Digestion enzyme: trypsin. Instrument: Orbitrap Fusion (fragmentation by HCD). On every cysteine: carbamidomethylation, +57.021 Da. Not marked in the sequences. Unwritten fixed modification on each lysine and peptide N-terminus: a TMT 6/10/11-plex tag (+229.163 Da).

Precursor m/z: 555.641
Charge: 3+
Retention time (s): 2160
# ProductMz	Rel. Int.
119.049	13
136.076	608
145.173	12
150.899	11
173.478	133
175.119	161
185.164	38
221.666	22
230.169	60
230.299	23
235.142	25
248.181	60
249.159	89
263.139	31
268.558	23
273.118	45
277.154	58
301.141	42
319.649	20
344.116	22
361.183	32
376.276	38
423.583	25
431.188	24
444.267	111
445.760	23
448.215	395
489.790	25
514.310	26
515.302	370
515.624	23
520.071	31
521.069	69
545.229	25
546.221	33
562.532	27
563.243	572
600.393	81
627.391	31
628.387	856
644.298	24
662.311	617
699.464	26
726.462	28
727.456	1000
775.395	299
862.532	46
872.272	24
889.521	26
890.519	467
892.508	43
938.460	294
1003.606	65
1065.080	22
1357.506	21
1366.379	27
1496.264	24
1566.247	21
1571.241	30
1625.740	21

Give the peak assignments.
{"y1 +R": 175.119, "y3 +AD": 361.183, "y4 +S": 448.215, "y5 +D": 563.243, "y6 +V": 662.311, "y7 +L": 775.395, "y8 +Y": 938.460, "b2 +VD": 444.267, "b3 +A": 515.302, "b4 +I": 628.387, "b5 +V": 727.456, "b6 +Y": 890.519, "b7 +L": 1003.606, "y2-17": 273.118, "y4-17": 431.188, "y5-18": 545.229, "y5-17": 546.221, "y6-18": 644.298, "a4": 600.393, "a5": 699.464, "int VY-28": 235.142, "int YL-28": 249.159, "int VY": 263.139, "int YL": 277.154, "imm(Y)": 136.076, "cleaved tag": 230.169}

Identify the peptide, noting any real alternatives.
VDAIVYLVDSADR
Certainty: 0.99

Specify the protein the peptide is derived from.
Uncharacterized protein (CHLRE_11g468300v5, A8JC30), residues 88 to 100.

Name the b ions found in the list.
b2, b3, b4, b5, b6 and b7.